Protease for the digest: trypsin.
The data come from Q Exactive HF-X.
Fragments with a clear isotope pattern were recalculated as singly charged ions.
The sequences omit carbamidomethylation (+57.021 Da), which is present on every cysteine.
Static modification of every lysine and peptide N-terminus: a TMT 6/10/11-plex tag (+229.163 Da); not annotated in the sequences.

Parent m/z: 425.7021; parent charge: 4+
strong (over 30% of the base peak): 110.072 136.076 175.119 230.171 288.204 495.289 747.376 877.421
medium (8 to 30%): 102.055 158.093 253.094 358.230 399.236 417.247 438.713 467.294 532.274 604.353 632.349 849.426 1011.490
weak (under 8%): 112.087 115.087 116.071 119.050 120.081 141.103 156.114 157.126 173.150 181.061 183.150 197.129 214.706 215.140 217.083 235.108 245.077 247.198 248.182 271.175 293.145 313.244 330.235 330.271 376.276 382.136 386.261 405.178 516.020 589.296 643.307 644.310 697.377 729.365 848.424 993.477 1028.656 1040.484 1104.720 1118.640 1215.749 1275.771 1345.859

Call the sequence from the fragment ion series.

The precursor at m/z 425.7021 with charge 4+ has a neutral mass of 1698.779 Da.

With water plus a proton (19.018) as the starting point, the y ladder from the C-terminus reads:
y1 175.119: +156.101 = R
y2 288.204: +113.085 = L/I
y3 417.247: +129.043 = E
y4 532.274: +115.027 = D
From the last y ion to the intact peptide (MH+): 1167.51 = a gap, not read here

The b ladder begins at 1.007 (a proton) and is read from the N-terminus:
b1 358.230: +357.223 = Q with the terminal +229.16
b2 495.289: +137.059 = H
b3 632.349: +137.060 = H
b4 747.376: +115.027 = D

b 747.376 plus y 532.274 differs from the neutral mass plus two protons by 421.14 = a gap, not read here

These steps get as far as QHHD{421.14}DELR, leaving the gaps open. Mass does not tell L from I, so L stands for either.

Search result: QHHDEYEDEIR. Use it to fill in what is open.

421.14 Da is EYE, whose residues add up to 421.149.
Whole peptide: calculated 1698.780 Da, measured 1698.779.

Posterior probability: 0.99
Labelled peaks: 747.376 b4, 110.072 imm. H, 136.076 imm. Y, 230.171 tag ion, 175.119 y1, 495.289 b2, 288.204 y2, 102.055 imm. E, 438.713 b5(2+), 632.349 b3, 358.230 b1, 604.353 a3, 253.094 int(HD), 532.274 y4, 417.247 y3, 158.093 y1-NH3, 467.294 a2, 399.236 y3-H2O, 271.175 y2-NH3, 245.077 int(DE), 112.087 imm. R-NH3, 729.365 b4-H2O, 217.083 int(DE-CO), 330.235 a1, 382.136 int(HDE), 643.307 y5-H2O